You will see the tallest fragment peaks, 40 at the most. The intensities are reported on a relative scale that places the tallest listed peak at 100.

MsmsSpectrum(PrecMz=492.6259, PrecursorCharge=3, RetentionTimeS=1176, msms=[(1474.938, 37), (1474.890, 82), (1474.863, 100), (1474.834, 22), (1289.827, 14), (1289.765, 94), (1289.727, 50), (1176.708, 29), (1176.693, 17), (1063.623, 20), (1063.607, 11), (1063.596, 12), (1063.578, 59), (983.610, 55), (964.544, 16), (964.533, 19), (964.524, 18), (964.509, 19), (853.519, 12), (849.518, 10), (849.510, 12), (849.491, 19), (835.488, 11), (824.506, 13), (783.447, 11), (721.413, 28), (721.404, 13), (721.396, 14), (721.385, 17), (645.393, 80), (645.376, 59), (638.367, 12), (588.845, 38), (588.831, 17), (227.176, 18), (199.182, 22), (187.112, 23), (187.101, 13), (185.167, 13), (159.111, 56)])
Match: SVIIVDKNGRLVY
Estimated confidence: 99%
Other possibilities: none found
Elemental formula: C67H114N18O19
Mass error: +3.5 ppm
Intensity explained: 28%
Organism: Homo sapiens
Measured neutral mass: 1474.856 Da
Order taken from the database: S1-V2, N8-Y13
Annotated peaks: 721.396 [y6], 849.491 [y7 +K], 964.524 [y8 +D], 1063.596 [y9 +V], 1176.693 [y10 +I], 588.845 [y10²⁺], 1289.765 [y11 +I], 645.376 [y11²⁺], 159.111 [a2]

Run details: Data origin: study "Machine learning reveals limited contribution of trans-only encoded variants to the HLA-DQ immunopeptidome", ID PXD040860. The biological source of the sample is Homo sapiens. Conditions of this sample: run type: fraction series; strain: IHW09023; material: HLA-homozygous B lymphoblastoid cells; medium: RPMI with 15% fetal bovine serum and sodium pyruvate; extract: HLA-DQ-bound peptides (SPVL3 antibody affinity eluate); fraction: RP-HPLC fraction 21. Digestion protocol: none (no protease). Data were collected on TripleTOF 5600.